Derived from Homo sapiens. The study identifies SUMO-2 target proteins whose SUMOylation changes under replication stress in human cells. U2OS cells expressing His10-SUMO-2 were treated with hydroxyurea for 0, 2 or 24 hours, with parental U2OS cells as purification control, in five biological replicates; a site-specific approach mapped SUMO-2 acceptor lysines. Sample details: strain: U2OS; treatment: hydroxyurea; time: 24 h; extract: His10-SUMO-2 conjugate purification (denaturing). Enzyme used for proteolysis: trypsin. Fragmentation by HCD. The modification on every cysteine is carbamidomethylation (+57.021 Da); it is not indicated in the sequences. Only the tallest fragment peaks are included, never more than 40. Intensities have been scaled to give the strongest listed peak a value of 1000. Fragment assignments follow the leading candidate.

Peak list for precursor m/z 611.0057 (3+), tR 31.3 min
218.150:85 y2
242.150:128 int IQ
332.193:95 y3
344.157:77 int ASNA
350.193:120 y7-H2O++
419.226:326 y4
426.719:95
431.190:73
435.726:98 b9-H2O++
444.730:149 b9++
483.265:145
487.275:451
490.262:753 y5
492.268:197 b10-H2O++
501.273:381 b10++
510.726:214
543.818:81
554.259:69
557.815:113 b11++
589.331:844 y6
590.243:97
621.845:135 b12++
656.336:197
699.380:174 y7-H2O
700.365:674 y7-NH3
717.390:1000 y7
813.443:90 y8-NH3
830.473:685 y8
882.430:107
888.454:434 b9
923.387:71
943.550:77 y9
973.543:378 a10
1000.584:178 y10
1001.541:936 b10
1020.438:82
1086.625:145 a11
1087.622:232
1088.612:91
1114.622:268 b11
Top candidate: RKPSSSTSGLIQVASNAK (confidence 99%)
Modifications: none
Molecular formula: C76H135N25O27
Calculated monoisotopic mass: 1829.9959 Da
Mass error: -0.4 ppm
Cleavages seen: 9 of 17
From protein: MAX gene-associated protein (MGA, Q8IWI9)
Location: 1467-1484
Neutral mass: 1829.995 Da